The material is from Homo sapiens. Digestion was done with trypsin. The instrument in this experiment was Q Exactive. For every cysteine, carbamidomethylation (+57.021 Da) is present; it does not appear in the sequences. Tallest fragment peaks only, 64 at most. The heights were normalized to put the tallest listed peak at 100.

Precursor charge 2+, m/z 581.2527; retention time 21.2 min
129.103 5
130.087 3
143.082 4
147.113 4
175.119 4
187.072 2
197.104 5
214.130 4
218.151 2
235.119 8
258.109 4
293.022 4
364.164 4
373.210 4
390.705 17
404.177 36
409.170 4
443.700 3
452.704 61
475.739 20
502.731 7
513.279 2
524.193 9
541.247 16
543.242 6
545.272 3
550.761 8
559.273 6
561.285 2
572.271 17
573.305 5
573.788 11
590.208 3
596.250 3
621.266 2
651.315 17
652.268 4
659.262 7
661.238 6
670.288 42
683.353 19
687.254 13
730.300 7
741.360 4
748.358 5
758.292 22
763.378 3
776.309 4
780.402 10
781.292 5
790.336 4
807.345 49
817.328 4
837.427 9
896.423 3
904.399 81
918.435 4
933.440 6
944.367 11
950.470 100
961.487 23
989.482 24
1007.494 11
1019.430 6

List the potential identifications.
AADPHECYAK
Est. probability: 99%

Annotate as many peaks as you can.
129.103 (y1-H2O); 130.087 (y1-NH3); 143.082 (b2); 147.113 (y1); 187.072 (AD internal); 218.151 (y2); 235.119 (PH internal); 258.109 (b3); 364.164 (PHE internal); 404.177 (y6 2+); 443.700 (y7-H2O 2+); 452.704 (y7 2+); 524.193 (PHEC internal); 541.247 (y4); 590.208 (HECY internal); 621.266 (b6); 670.288 (y5); 687.254 (PHECY internal); 758.292 (PHECYA internal); 781.292 (b7); 807.345 (y6); 904.399 (y7); 944.367 (b8); 1019.430 (y8)

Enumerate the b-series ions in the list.
b2, b3, b6, b7 and b8.

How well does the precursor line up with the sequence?
Error -1.0 ppm vs. calculated m/z 581.2533.

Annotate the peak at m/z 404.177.
The signal at m/z 404.177 is annotated y6 2+: the last 6 residues (HECYAK), charge 2+.